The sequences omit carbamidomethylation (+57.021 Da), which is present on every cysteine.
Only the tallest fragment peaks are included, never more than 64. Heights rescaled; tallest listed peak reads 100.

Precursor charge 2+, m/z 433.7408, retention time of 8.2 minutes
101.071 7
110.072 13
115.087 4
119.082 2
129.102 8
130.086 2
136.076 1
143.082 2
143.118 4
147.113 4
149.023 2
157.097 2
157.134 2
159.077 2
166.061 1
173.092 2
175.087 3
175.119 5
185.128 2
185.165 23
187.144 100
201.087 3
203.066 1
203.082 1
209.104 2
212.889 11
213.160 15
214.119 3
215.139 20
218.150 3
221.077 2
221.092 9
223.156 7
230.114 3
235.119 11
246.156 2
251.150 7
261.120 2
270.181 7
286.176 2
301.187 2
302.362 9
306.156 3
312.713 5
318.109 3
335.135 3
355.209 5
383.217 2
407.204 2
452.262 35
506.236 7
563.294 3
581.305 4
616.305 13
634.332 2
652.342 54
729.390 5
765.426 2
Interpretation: TLAEPHAK
Reliability: secure
Modifications: none | Calculated mass: 865.4658 Da | Explained intensity: 61% | Bonds covered: 7 of 7 | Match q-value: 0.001
Peak labels: {"147.11": "y1", "218.15": "y2", "355.21": "y3", "452.26": "y4", "581.31": "y5", "652.34": "y6", "765.43": "y7", "383.22": "y7++", "215.14": "b2", "286.18": "b3", "129.10": "y1-H2O", "130.09": "y1-NH3", "563.29": "y5-H2O", "634.33": "y6-H2O", "187.14": "a2", "157.13": "int LA-CO", "173.09": "int AE-CO", "185.13": "int LA", "201.09": "int AE", "209.10": "int HA", "235.12": "int PH", "306.16": "int PHA", "110.07": "imm. H"}

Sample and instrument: Sample species: Legionella pneumophila. For digestion, trypsin was used. Fragmentation: HCD; instrument: Q Exactive.